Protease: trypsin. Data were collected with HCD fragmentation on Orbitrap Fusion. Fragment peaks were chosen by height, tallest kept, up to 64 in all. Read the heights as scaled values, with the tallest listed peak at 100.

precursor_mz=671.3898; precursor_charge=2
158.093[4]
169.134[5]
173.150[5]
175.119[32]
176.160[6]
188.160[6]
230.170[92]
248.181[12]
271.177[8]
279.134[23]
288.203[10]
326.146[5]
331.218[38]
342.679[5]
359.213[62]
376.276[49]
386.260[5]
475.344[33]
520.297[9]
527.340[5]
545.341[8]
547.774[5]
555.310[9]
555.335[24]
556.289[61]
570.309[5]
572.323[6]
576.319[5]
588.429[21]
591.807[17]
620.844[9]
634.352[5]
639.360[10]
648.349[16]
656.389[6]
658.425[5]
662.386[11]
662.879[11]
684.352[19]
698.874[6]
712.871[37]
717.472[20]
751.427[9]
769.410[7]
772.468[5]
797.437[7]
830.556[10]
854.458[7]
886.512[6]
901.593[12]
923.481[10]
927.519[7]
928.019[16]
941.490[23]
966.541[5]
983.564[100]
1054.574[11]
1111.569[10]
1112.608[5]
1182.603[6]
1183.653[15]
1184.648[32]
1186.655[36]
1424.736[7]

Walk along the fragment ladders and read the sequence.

Converting the precursor at m/z 671.3898 (2+) to neutral mass gives 1340.765 Da.

Beginning at water plus a proton (19.018), read the y ions from the C-terminus:
y1 175.119: +156.101 = R
y2 288.203: +113.084 = L/I
y(n) 545.341: +257.138 = a mass that would fit R + T
y(n) 658.425: +113.084 = L/I
y(n) 772.468: +114.043 = N
y(n) 886.512: +114.044 = N
y(n) 983.564: +97.052 = P
Remaining mass between the last y ion and MH+: 358.21 = E with the terminal +229.16

b ladder, starting at 1.007 for a proton, read from the N-terminus:
b1 359.213: +358.206 = E with the terminal +229.16
b3 570.309: +211.096 = a mass that would fit N + P
b4 684.352: +114.043 = N
b5 797.437: +113.085 = L/I
b6 854.458: +57.021 = G
b7 941.490: +87.032 = S
b8 1054.574: +113.084 = L/I
Between the last b ion and the whole peptide (MH+ - H2O): 269.19 = a mass that would fit L/I + R

The peptide matched here is [TMT6plex]-EPNNLGSIIR; its mass is calculated as 1340.762 Da. Note that the steps do not separate L from I.

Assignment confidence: very high, 99%
Assigned peaks: 175.119 -> y1; 288.203 -> y2; 545.341 -> y5; 658.425 -> y6; 772.468 -> y7; 886.512 -> y8; 983.564 -> y9; 359.213 -> b1; 570.309 -> b3; 684.352 -> b4; 797.437 -> b5; 854.458 -> b6; 941.490 -> b7; 1054.574 -> b8; 158.093 -> y1-NH3; 271.177 -> y2-NH3; 966.541 -> y9-NH3; 923.481 -> b7-H2O; 331.218 -> a1; 662.386 -> precursor-H2O++; 662.879 -> precursor-NH3++; 326.146 -> int. PNN; 230.170 -> tag ion